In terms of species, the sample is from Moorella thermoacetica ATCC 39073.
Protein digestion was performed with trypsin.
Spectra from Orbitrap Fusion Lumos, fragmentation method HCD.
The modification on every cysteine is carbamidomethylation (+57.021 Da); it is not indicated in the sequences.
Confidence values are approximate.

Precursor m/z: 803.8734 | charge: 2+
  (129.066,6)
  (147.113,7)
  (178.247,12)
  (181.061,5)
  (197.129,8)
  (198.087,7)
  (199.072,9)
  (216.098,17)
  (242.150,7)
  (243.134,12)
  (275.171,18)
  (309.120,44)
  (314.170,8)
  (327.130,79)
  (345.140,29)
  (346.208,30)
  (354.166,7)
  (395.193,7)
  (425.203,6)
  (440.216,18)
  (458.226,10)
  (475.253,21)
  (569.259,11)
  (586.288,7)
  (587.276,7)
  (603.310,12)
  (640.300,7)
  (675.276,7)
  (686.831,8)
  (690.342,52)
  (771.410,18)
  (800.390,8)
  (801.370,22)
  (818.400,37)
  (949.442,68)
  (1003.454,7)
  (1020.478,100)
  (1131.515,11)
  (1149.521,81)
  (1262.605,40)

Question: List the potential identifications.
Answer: ESQLEAMQSQEAGAK (0.99)

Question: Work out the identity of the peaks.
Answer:
129.066	internal-AG
147.113	y1
198.087	internal-SQ-H2O
199.072	b2-H2O
216.098	internal-SQ
242.150	internal-QL
243.134	internal-LE
275.171	y3
314.170	internal-LEA
327.130	b3-H2O
345.140	b3
346.208	y4
440.216	b4-H2O
458.226	b4
475.253	y5
569.259	b5-H2O
586.288	y6-NH3
603.310	y6
640.300	b6-H2O
686.831	y13-H2O²⁺
690.342	y7
800.390	y8-H2O
801.370	y8-NH3
818.400	y8
949.442	y9
1003.454	y10-NH3
1020.478	y10
1131.515	y11-H2O
1149.521	y11
1262.605	y12

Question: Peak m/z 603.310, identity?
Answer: m/z 603.310 is assigned as y6, that is, the last 6 residues (QEAGAK), charge 1+.

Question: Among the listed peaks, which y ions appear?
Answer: y1, y3, y4, y5, y6, y7, y8, y9, y10, y11 and y12.